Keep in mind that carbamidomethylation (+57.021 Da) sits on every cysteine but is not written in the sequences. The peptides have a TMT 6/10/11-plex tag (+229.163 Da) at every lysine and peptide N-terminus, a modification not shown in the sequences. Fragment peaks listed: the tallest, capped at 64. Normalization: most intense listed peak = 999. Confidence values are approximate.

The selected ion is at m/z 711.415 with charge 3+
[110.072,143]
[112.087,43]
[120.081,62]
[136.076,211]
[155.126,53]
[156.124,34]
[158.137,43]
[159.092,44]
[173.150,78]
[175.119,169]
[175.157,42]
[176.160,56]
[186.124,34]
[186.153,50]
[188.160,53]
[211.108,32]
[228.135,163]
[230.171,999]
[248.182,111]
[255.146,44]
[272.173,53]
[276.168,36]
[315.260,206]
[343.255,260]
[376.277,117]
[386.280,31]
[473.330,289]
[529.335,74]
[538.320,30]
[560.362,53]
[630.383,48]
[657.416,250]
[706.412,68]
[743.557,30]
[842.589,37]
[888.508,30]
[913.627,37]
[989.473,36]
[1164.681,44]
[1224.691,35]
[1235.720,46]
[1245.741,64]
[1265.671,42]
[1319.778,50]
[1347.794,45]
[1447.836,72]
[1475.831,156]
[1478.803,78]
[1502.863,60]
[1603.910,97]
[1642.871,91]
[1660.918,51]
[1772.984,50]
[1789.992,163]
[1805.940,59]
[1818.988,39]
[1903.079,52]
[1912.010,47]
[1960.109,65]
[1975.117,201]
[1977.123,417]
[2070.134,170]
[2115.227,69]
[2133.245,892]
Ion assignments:
- 376.277: y1
- 473.330: y2
- 560.362: y3
- 657.416: y4
- 1502.863: y10
- 1603.910: y11
- 1789.992: y12
- 343.255: b1
- 529.335: b2
- 630.383: b3
- 1245.741: b7
- 1475.831: b9
- 272.173: y3-NH3^2
- 315.260: a1
- 1447.836: a9
- 159.092: Imm-W
- 230.171: cleaved tag
Proposed sequence: IWTSNGKTEPSPK, very strong
Modifications: only the fixed ones | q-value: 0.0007 | Protein: Lysine-specific histone demethylase 2 (KDM1B, Q8NB78) | Organism: Homo sapiens

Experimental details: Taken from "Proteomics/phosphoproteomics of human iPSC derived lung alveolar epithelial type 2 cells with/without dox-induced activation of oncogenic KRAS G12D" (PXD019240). The biological material was derived from Homo sapiens. Sample details: strain: iPSC line with NKX2-1 GFP and SFTPC tdTomato reporters; material: iPSC-derived alveolar epithelial type 2 cells; genotype: doxycycline-inducible KRAS G12D in AAVS1; extract: whole proteome; tmt mix: doxycycline vs vehicle. Protein cleavage by trypsin. Acquisition was done on Q Exactive HF-X. Where isotope peaks gave a fragment's charge, it was converted to its singly charged m/z.